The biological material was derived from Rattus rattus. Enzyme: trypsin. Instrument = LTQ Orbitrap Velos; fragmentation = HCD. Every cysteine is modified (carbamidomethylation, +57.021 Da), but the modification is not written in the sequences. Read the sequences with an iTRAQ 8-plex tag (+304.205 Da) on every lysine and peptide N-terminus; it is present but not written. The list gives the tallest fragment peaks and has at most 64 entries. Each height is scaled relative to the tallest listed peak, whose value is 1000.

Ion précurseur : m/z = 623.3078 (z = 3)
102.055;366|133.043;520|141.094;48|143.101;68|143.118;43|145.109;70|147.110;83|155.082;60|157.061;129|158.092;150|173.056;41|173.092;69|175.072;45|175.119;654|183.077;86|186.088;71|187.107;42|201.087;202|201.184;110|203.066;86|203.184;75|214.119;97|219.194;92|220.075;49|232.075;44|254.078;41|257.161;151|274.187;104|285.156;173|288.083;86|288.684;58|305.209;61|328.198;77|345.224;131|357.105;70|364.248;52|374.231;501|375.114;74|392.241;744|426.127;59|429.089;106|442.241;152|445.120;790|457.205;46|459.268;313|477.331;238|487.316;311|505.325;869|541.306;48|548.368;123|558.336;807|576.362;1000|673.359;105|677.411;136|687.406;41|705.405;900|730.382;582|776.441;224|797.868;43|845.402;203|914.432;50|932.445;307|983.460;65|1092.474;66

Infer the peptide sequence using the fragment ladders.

For precursor m/z 623.3078 and charge 3+: neutral mass 1866.902 Da.

y ladder, starting at 19.018 for water plus a proton, read from the C-terminus:
y1 175.119: +156.101 = R
y2 274.187: +99.068 = V
y3 345.224: +71.037 = A
y4 459.268: +114.044 = N
y5 558.336: +99.068 = V
y6 673.359: +115.023 = D
y7 730.382: +57.023 = G
y8 845.402: +115.020 = D
y9 932.445: +87.043 = S
y10 1092.474: +160.029 = C(+57.02)
From the final y ion to the full peptide (MH+): 775.43 = a gap of unknown composition

b-ion ladder, read starting at the N-terminus, from a single proton (1.007):
b1 392.241: +391.234 = S with the terminal +304.21
b2 505.325: +113.084 = L/I
b3 576.362: +71.037 = A
b4 705.405: +129.043 = E
b5 776.441: +71.036 = A

matched_peptide = SLAEACSDGDVNAVR; calculated_mass = 1866.905 Da. The masses do not tell L from I, so that choice is not read from the ladders.

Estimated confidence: 0.99
Marked peaks: y1 at 175.12, y2 at 274.19, y3 at 345.22, y4 at 459.27, y5 at 558.34, y6 at 673.36, y7 at 730.38, y8 at 845.40, y9 at 932.45, y10 at 1092.47, b1 at 392.24, b2 at 505.33, b3 at 576.36, b4 at 705.41, b5 at 776.44, y1-NH3 at 158.09, y2-NH3 at 257.16, y3-NH3 at 328.20, y4-NH3 at 442.24, y5-NH3 at 541.31, y9-H2O at 914.43, b2-H2O at 487.32, b4-H2O at 687.41, a1 at 364.25, a2 at 477.33, a3 at 548.37, a4 at 677.41, int(DG) at 173.06, int(AE-CO) at 173.09, int(SD-CO) at 175.07, int(AE-H2O) at 183.08, int(NA) at 186.09, int(AE) at 201.09, int(SD) at 203.07, int(VN) at 214.12, int(AC) at 232.08, int(VNA) at 285.16, int(DGD) at 288.08, int(SDGD) at 375.11, Imm-E at 102.06, Imm-C(cam) at 133.04, cleaved tag at 305.21